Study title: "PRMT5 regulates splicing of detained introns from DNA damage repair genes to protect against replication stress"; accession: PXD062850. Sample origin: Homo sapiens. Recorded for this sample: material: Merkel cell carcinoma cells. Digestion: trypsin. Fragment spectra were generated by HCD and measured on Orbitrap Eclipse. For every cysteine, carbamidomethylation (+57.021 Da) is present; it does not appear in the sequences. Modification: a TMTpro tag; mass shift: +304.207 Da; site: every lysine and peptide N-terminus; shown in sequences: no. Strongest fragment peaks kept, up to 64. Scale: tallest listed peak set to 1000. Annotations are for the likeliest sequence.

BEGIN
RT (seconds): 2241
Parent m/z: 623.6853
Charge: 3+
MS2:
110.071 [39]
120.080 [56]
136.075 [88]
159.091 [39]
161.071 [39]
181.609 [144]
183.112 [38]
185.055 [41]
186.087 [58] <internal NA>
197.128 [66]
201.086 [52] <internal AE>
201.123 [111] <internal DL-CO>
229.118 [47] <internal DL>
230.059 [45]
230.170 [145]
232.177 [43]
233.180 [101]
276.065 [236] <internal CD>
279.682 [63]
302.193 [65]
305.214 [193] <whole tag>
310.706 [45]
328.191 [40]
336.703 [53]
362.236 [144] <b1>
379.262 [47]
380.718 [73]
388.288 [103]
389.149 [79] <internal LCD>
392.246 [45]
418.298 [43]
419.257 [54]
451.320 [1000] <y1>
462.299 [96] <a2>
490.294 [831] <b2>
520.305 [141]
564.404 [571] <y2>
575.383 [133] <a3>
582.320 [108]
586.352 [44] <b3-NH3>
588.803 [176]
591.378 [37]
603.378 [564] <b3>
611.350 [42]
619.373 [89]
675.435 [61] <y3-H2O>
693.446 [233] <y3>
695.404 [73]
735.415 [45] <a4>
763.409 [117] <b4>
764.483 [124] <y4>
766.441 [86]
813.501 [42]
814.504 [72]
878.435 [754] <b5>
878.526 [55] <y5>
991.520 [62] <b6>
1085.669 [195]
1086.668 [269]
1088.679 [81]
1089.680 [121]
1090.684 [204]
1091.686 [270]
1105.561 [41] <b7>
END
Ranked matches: {"GQLCDLNAELK": "99%"}
Monoisotopic mass: 1868.0323 Da | Intensity explained: 62% | Bonds covered: 10 of 10 | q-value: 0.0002 | Organism: Homo sapiens | Precursor neutral mass: 1868.034 Da | Order not fixed by the main ion series: none